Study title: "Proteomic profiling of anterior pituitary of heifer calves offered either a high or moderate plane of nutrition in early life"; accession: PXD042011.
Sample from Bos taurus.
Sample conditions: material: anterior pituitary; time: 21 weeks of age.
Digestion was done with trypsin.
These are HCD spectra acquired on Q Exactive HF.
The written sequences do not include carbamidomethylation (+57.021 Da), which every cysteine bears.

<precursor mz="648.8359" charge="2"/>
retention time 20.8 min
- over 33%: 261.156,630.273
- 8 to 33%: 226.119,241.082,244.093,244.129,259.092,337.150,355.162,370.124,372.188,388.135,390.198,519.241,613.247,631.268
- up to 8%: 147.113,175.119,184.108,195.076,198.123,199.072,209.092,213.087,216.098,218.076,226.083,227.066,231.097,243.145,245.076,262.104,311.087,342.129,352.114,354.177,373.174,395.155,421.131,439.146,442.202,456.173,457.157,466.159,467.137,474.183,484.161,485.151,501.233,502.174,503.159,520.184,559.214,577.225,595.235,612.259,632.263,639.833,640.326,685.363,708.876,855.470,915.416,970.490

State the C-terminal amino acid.
It is arginine (R).

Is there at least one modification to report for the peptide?
No, there is none to report.

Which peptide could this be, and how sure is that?
ENKEENKHIR [good]

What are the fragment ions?
630.273	b5
372.188	b3
613.247	b5-NH3
244.093	b2
355.162	b3-NH3
612.259	b5-H2O
501.233	b4
226.083	b2-H2O
640.326	p-NH3++
175.119	y1
639.833	p-H2O++
227.066	b2-NH3
216.098	a2
354.177	b3-H2O

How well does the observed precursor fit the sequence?
A theoretical m/z of 648.8364 puts the error at -0.7 ppm.

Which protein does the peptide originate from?
CASP8-associated protein 2 (CASP8AP2, A0A3Q1M7C3), residues 500 to 509.